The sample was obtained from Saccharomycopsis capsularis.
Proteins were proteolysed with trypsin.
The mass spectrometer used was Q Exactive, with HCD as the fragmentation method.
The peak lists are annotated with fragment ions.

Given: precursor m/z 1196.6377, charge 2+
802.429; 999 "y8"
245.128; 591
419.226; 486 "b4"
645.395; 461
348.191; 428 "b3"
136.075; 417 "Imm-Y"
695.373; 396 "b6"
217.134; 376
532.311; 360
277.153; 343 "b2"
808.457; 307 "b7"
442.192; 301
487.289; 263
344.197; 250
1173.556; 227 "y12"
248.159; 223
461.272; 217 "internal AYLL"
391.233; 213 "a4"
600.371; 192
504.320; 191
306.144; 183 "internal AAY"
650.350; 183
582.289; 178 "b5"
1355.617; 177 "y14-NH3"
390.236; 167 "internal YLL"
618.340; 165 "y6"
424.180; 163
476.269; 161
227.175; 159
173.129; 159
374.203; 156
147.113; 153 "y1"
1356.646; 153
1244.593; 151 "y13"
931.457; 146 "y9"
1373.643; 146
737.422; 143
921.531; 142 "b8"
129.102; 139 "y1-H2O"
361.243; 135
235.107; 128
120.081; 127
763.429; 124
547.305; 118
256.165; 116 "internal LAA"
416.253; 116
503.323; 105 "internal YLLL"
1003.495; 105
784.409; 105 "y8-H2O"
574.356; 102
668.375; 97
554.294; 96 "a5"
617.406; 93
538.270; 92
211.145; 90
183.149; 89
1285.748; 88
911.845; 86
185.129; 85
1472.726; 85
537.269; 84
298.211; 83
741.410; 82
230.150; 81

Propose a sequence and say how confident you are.
YLAAYLLLVQAGNAEPSVADVSK
Certainty: 0.98

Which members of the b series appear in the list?
b2, b3, b4, b5, b6, b7 and b8.

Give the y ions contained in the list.
y1, y6, y8, y9, y12 and y13.

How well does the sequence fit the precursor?
The m/z calculates to 1196.6416, so the error is -3.2 ppm.

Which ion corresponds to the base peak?
m/z 802.429 is y8: the last 8 residues (PSVADVSK), charge 1+.